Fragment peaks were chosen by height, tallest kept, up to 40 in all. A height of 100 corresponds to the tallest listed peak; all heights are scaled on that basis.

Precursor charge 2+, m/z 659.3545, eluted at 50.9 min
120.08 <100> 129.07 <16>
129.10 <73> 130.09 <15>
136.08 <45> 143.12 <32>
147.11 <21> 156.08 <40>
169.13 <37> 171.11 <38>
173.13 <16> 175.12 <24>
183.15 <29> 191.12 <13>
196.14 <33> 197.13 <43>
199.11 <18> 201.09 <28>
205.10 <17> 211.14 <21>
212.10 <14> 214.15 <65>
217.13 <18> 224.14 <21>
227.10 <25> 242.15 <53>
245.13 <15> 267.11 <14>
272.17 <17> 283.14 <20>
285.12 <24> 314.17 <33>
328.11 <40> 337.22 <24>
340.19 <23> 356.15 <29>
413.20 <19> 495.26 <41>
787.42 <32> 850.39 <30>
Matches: {"QILLPEEPIEH": "99%"}
Theoretical neutral mass: 1316.6976 Da | Bond coverage: 5 of 10 | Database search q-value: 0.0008 | Peptide ends: one end was not made by the enzyme | Order taken from the database: Q1-I2, P5-E7, P8-I9
Peak identities:
a2: 214.15
b2: 242.15
y4: 495.26
y1: 156.08
y7: 850.39
int PEE: 356.15
b3-H2O: 337.22
y2: 285.12
int LPE: 340.19
b2-H2O: 224.14
y2-H2O: 267.11

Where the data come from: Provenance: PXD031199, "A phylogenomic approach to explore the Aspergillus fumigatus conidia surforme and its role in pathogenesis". Conditions of this sample: material: conidial surface peptides (trypsin shaving); medium: potato dextrose agar. Enzymatic digestion was performed using trypsin. Spectrometer: Q Exactive HF.